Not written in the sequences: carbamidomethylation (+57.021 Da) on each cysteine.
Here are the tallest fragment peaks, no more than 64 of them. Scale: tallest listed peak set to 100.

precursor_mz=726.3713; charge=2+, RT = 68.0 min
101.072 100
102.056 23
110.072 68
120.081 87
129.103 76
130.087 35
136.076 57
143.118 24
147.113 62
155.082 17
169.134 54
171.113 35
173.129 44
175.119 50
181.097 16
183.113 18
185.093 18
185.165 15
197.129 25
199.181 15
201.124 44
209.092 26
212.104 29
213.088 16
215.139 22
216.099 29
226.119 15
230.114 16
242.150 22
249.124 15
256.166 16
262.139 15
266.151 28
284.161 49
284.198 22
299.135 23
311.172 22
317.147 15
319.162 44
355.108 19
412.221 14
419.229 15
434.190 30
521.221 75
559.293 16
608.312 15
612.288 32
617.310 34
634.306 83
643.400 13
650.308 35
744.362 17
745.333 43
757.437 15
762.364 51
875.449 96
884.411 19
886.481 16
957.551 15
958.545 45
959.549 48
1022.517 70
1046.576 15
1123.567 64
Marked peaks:
147.11	y1
262.14	y2
319.16	y3
434.19	y4
521.22	y5
634.31	y6
762.36	y7
875.45	y8
1022.52	y9
1123.57	y10
201.12	b2
129.10	y1-H2O
130.09	y1-NH3
745.33	y7-NH3
617.31	y11-H2O(2+)
183.11	b2-H2O
311.17	b3-H2O
412.22	b4-H2O
559.29	b5-H2O
173.13	a2
212.10	QT-H2O internal
216.10	SQ internal
230.11	QT internal
242.15	LQ internal
249.12	TF internal
299.14	SQT-H2O internal
317.15	SQT internal
101.07	immonium Q
120.08	immonium F
Candidate: LSQTFLQLSDGDK
Probability correct: 99%
Competing matches: none close
Formula: C63H102N16O23
Intensity explained: 58%
Bonds covered: 11 of 12
Protein match: Dedicator of cytokinesis protein 2 (DOCK2, Q92608)
Taxon: Homo sapiens
Residues whose order the peaks leave open: L1-S2

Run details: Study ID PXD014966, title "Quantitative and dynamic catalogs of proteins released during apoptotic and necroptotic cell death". The sample analysed here came from Homo sapiens. Conditions of this sample: time: 3 h; method: label-free. The digest was prepared with trypsin. The data were collected using HCD fragmentation.